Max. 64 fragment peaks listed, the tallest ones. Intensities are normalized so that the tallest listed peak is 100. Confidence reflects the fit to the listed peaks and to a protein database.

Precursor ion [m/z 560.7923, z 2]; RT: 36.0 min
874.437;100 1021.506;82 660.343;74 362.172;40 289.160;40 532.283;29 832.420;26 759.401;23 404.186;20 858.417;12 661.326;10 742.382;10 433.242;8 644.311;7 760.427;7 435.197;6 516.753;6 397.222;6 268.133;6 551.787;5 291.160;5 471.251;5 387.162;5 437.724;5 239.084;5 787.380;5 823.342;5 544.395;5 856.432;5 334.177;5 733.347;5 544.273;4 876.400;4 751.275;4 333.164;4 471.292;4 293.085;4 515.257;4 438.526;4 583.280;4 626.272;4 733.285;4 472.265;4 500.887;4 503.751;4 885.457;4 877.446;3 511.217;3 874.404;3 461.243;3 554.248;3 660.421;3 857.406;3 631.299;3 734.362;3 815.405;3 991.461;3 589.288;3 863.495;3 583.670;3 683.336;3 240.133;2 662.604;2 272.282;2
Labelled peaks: 289.16 -> y2, 334.18 -> a3, 362.17 -> b3, 387.16 -> y3-NH3, 404.19 -> y3, 433.24 -> a4, 437.72 -> y7++, 461.24 -> b4, 515.26 -> y4-NH3, 532.28 -> y4, 551.79 -> p-H2O++, 589.29 -> b5, 660.34 -> y5, 742.38 -> y6-NH3, 759.40 -> y6, 815.41 -> b7-NH3, 832.42 -> b7, 856.43 -> y7-H2O, 857.41 -> y7-NH3, 874.44 -> y7, 1021.51 -> y8
Suggested sequence: VFDVQKDNR - confident
Chemical formula: C48H77N15O16
Protein: Porin (SAMN05444388_101124, A0A1M5FVJ1)
Protein's organism: Flavobacterium johnsoniae
Termini: one end was not made by the enzyme
Order not fixed by the main ion series: N8-R9

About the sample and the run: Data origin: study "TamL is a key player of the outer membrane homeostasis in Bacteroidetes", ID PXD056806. Material from Flavobacterium johnsoniae was analysed. Recorded for this sample: medium: CYE medium. Digest: trypsin. What were the spectra measured on? timsTOF Pro.